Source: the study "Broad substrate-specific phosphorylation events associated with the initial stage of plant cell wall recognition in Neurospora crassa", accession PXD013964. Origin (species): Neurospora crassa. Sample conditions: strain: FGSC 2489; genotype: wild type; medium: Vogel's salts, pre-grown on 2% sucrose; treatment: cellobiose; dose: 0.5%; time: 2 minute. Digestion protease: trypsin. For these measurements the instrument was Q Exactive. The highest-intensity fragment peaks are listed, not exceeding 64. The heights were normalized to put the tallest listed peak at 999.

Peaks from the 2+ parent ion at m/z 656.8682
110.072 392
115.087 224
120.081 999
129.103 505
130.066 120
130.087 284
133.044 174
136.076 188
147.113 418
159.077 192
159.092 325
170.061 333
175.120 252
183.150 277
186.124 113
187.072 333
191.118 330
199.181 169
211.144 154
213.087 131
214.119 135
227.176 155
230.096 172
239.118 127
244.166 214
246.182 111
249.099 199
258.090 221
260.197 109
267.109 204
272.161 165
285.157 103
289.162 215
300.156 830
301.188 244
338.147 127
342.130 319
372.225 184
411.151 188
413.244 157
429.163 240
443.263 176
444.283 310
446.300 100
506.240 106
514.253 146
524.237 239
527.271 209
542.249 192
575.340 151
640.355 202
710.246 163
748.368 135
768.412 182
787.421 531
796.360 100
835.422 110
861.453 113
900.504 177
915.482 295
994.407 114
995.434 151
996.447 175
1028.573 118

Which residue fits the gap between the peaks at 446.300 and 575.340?
Gap 129.040: glutamate (E), residue mass 129.043.

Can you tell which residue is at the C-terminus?
Residue: lysine (K).

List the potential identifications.
1) DAIIIPDESIVK - 0.99

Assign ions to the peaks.
147.113: y1
246.182: y2
446.300: y4
575.340: y5
787.421: y7
900.504: y8
187.072: b2
300.156: b3
413.244: b4
129.103: y1-H2O
130.087: y1-NH3
159.077: a2
272.161: a3
342.130: internal PDE
429.163: internal PDES
542.249: internal PDESI